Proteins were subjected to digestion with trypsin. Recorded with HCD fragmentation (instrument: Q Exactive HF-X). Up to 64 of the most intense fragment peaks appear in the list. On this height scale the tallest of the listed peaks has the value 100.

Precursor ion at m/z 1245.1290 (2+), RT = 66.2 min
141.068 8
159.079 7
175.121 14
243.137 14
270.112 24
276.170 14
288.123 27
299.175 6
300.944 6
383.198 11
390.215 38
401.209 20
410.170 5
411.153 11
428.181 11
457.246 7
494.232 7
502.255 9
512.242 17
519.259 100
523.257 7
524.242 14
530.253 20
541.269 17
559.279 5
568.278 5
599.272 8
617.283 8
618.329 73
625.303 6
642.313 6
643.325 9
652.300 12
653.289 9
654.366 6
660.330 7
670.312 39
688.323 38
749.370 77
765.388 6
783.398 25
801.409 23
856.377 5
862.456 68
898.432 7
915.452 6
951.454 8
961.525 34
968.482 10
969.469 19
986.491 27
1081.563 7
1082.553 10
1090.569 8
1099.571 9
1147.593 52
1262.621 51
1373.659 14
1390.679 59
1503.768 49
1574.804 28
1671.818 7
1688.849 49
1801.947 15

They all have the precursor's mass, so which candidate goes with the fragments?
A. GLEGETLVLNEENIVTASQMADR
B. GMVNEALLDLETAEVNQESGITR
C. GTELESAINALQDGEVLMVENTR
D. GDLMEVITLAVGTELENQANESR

Candidate C, GTELESAINALQDGEVLMVENTR. The b and y ion matches total 1 for A, 2 for B, 26 for C and 2 for D.

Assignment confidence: 0.99
Annotated peaks:
141.068  b2-H2O
159.079  b2
175.121  y1
243.137  internal-EL
270.112  b3-H2O
276.170  y2
288.123  b3
299.175  internal-AIN
383.198  b4-H2O
390.215  y3
401.209  b4
502.255  a5
512.242  b5-H2O
519.259  y4
530.253  b5
599.272  b6-H2O
617.283  b6
618.329  y5
660.330  a7
670.312  b7-H2O
688.323  b7
749.370  y6
783.398  b8-H2O
801.409  b8
862.456  y7
898.432  b9-NH3
915.452  b9
961.525  y8
968.482  b10-H2O
969.469  b10-NH3
986.491  b10
1081.563  b11-H2O
1082.553  b11-NH3
1090.569  y9
1099.571  b11
1147.593  y10
1262.621  y11
1373.659  y12-NH3
1390.679  y12
1503.768  y13
1574.804  y14
1671.818  y15-NH3
1688.849  y15
1801.947  y16